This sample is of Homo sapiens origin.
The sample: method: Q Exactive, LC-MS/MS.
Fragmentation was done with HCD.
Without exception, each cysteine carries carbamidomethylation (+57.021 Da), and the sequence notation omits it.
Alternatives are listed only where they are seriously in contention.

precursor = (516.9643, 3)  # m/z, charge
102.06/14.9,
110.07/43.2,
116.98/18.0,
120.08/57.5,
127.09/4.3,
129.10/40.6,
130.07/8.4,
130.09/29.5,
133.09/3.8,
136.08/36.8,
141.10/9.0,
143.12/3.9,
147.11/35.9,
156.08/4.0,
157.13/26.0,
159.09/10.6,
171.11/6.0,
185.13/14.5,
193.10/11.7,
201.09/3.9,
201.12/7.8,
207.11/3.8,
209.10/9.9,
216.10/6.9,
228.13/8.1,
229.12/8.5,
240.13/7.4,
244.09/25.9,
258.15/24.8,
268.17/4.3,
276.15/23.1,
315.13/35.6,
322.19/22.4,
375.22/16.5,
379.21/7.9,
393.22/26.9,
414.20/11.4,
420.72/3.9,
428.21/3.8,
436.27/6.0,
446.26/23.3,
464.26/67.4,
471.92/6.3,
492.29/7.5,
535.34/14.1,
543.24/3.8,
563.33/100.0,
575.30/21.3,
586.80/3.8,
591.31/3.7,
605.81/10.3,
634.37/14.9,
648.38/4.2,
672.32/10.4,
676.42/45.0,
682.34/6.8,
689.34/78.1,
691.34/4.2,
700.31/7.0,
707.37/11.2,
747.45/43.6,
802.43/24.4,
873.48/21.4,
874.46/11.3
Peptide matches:
- ALHAAVIAINEAVEK, probability 99%
Mods: none; Formula: C69H117N19O21; Theoretical neutral mass: 1547.8671 Da; Precursor mass error: +2.5 ppm; Share of listed intensity explained: 77%; Bond coverage: 13 of 14; Organism: Homo sapiens; Residues whose order the peaks leave open: A1-L2
Identified fragments:
y1	147.11
y2	276.15
y3	375.22
y4	446.26
y5	575.30
y6	689.34
y7	802.43
y8	873.48
b2	185.13
b3	322.19
b4	393.22
b5	464.26
b6	563.33
b7	676.42
b8	747.45
y1-H2O	129.10
y1-NH3	130.09
y2-H2O	258.15
y6-NH3	672.32
a2	157.13
a5	436.27
a6	535.34
AV-CO internal	143.12
AV internal	171.11
EA internal	201.09
VE-CO internal	201.12
HA internal	209.10
NE-CO internal	216.10
IN internal	228.13
VE internal	229.12
NE internal	244.09
NEA internal	315.13
HAAV internal	379.21
NEAV internal	414.20
AINE internal	428.21
imm. E	102.06
imm. H	110.07